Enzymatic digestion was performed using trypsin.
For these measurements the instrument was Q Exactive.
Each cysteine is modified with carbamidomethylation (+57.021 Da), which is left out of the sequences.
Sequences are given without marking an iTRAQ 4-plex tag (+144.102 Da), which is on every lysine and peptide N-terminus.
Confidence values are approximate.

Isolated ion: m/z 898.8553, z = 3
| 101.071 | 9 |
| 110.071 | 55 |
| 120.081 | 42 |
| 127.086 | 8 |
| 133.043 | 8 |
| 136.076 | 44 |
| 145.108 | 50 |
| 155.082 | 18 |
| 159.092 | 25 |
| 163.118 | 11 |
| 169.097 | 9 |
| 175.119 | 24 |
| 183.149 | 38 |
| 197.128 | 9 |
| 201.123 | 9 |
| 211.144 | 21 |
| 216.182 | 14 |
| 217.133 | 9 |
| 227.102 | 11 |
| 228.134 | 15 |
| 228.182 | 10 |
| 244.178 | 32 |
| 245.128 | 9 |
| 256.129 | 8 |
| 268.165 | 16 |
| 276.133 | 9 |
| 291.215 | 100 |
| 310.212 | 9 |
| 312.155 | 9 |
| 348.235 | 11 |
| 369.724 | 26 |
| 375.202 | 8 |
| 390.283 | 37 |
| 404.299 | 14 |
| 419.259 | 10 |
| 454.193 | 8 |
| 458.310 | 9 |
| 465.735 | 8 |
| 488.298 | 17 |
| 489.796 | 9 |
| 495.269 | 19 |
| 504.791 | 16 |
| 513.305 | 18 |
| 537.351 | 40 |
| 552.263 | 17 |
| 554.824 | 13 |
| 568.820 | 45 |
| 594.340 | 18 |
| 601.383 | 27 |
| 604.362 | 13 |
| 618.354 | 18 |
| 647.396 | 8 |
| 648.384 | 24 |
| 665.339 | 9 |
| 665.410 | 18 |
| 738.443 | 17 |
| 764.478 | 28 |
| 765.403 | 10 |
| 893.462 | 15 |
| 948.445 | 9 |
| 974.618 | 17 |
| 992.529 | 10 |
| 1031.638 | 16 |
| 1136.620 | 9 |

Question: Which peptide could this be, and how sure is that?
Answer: VPFIHVGNQVVSELGPIVQFVK (99%)

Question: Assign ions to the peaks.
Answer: 291.22 y_1 | 390.28 y_2 | 537.35 y_3 | 665.41 y_4 | 764.48 y_5 | 974.62 y_7 | 1031.64 y_8 | 244.18 b_1 | 488.30 b_3 | 601.38 b_4 | 738.44 b_5 | 369.72 b_5(2+) | 419.26 b_6(2+) | 504.79 b_8(2+) | 568.82 b_9(2+) | 618.35 b_10(2+) | 647.40 y_4-H2O | 648.38 y_4-NH3 | 216.18 a_1 | 127.09 int(GP-CO) | 155.08 int(GP) | 183.15 int(PI-CO) | 211.14 int(PI) | 217.13 int(PF-CO) | 228.13 int(QV) | 245.13 int(PF) | 268.17 int(LGP) | 276.13 int(QF) | 310.21 int(PIV) | 375.20 int(VQF) | 495.27 int(PFIH) | 594.34 int(PFIHV) | 101.07 Q immonium | 110.07 H immonium | 120.08 F immonium | 145.11 intact tag